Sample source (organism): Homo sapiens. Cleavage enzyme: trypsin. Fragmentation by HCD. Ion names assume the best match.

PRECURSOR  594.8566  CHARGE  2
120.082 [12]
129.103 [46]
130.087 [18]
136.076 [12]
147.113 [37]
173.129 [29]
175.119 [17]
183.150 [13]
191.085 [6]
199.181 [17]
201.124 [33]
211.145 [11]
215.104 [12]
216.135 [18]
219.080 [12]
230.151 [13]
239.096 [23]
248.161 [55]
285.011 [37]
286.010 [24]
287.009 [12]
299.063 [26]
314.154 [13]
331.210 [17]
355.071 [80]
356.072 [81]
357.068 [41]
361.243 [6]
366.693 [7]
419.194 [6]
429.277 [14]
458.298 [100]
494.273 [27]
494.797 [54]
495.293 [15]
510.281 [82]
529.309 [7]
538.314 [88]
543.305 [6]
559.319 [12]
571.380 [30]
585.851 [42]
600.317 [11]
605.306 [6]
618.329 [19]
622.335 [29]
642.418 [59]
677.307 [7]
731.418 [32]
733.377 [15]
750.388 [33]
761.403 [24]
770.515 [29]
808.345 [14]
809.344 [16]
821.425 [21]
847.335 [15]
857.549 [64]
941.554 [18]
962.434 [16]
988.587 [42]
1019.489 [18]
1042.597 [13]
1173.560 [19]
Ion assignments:
ion	m/z
y1	147.113
y2	248.161
y3	361.243
y4	458.298
y5	571.380
y6	642.418
y7	770.515
y8	857.549
y8++	429.277
y9	988.587
y9++	494.797
y10++	538.314
b2	201.124
b4	419.194
b6	618.329
b7	731.418
b9	941.554
b10	1042.597
y1-H2O	129.103
y1-NH3	130.087
y2-H2O	230.151
y10-H2O++	529.309
b3-H2O	314.154
b6-H2O	600.317
a2	173.129
precursor-H2O++	585.851
internal LP-CO	183.150
internal SM-CO	191.085
internal LP	211.145
internal SK	216.135
internal SM	219.080
Rank 1: LSMSKALPLTK (secure)
Modified residues: none | Chemical formula: C53H97N13O15S | Calculated mass: 1187.6948 Da | Precursor mass error: +3.3 ppm | Intensity explained: 54% | From protein: Polymerase delta-interacting protein 3 (POLDIP3, Q9BY77) | Residues: 219-229 | Measured neutral mass: 1187.699 Da | Order not shown by the fragments: none